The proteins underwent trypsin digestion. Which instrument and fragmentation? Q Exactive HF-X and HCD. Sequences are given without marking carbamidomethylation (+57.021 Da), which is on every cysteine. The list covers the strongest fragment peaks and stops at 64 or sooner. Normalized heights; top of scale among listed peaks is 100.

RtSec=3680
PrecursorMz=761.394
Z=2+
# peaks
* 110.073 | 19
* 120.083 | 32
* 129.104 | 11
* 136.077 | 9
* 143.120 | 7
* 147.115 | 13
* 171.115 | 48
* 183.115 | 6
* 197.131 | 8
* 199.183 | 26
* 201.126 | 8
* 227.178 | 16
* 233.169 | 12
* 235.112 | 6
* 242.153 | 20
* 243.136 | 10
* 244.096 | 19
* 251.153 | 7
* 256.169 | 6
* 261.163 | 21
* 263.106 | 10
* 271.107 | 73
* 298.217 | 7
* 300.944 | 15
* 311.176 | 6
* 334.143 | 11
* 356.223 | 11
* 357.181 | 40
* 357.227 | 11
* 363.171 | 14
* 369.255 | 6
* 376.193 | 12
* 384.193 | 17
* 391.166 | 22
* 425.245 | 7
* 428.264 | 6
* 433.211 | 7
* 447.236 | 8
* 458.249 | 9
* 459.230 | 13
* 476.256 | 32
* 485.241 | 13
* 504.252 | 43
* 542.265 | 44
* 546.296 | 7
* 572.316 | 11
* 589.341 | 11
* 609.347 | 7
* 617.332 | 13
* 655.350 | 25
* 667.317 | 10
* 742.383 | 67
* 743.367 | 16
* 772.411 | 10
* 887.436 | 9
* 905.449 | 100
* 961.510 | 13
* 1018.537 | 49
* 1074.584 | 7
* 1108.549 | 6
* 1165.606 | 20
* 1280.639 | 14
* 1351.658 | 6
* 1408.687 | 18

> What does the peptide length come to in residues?
It has 14 residues.

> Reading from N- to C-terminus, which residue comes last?
Aspartate, i.e. D.

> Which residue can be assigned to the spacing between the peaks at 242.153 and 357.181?
That is a gap of 115.028, so it matches aspartate (D) (residue mass 115.027).

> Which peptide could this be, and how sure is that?
IGADFLYSLGTLHD - 99%

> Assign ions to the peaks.
271.107 [y2]; 384.193 [y3]; 485.241 [y4]; 542.265 [y5]; 655.350 [y6]; 742.383 [y7]; 905.449 [y8]; 1018.537 [y9]; 1165.606 [y10]; 1280.639 [y11]; 1408.687 [y13]; 171.115 [b2]; 242.153 [b3]; 357.181 [b4]; 504.252 [b5]; 617.332 [b6]; 887.436 [y8-H2O]; 143.120 [a2]; 476.256 [a5]; 589.341 [a6]; 183.115 [internal-SL-H2O]; 201.126 [internal-SL]; 233.169 [internal-FL-CO]; 235.112 [internal-DF-CO]; 244.096 [internal-GAD]; 251.153 [internal-LH]; 261.163 [internal-FL]; 263.106 [internal-DF]; 334.143 [internal-ADF]; 376.193 [internal-DFL]; 391.166 [internal-GADF]; 110.073 [immonium H]; 120.083 [immonium F]; 136.077 [immonium Y]

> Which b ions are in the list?
b2, b3, b4, b5 and b6.